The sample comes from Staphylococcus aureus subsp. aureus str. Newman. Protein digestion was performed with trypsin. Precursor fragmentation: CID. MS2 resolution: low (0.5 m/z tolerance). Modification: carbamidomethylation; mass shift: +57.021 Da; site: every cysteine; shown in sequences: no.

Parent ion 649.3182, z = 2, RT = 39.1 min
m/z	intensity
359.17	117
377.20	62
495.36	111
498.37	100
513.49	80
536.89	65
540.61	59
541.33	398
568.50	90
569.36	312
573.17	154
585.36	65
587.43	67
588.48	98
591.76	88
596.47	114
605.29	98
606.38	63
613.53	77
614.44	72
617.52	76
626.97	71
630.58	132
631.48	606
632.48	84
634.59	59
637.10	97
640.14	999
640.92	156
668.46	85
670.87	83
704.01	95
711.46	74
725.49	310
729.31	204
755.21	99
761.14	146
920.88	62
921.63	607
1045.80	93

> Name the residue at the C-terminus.
Lysine, written K.

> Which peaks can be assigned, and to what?
b3-H2O: 359.17
b3: 377.20
y4: 498.37
y10^2: 541.33
y5: 569.36
b5: 573.17
parent-H2O^2: 640.14
y6: 668.46
b7-H2O: 711.46
y7: 725.49
b7: 729.31
y9: 921.63

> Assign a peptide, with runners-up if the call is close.
DTCPVGVATQNK[Label:13C(6)15N(2)] (firm)

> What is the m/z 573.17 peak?
m/z 573.17 is labelled b5, which refers to the first 5 residues (DTCPV), charge 1+.

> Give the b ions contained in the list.
b3, b5 and b7.

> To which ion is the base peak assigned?
What appears at m/z 640.14 is parent-H2O^2, namely the whole peptide after loss of water.